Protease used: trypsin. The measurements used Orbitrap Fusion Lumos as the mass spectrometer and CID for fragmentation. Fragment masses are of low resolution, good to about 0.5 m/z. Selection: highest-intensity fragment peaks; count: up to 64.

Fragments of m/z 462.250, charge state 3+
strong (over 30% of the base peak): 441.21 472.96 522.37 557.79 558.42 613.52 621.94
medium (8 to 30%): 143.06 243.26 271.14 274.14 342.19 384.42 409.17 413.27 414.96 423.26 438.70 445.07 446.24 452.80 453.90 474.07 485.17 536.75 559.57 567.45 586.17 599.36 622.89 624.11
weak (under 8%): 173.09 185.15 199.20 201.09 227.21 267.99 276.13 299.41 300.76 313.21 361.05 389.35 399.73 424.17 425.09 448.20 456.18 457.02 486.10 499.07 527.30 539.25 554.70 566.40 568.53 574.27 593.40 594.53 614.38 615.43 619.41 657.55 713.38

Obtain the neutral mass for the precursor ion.
By the relation M = (m/z − 1.00728) × 3, M is 1383.728 Da.

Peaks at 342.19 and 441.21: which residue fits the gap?
Taking the difference yields 99.02, in agreement with valine (V), residue mass 99.07.

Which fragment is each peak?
[(389.35, "y3"), (593.40, "y5"), (472.96, "y8 2+"), (522.37, "y9 2+"), (557.79, "y10 2+"), (621.94, "y11 2+"), (657.55, "y12 2+"), (438.70, "y12 3+"), (143.06, "b2"), (342.19, "b4"), (441.21, "b5"), (243.26, "a3"), (413.27, "a5"), (423.26, "y7 2+ or b5-H2O")]

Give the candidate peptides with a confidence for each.
AAQAVVDHFGTLR
Conf.: 99%

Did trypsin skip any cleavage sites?
It has none.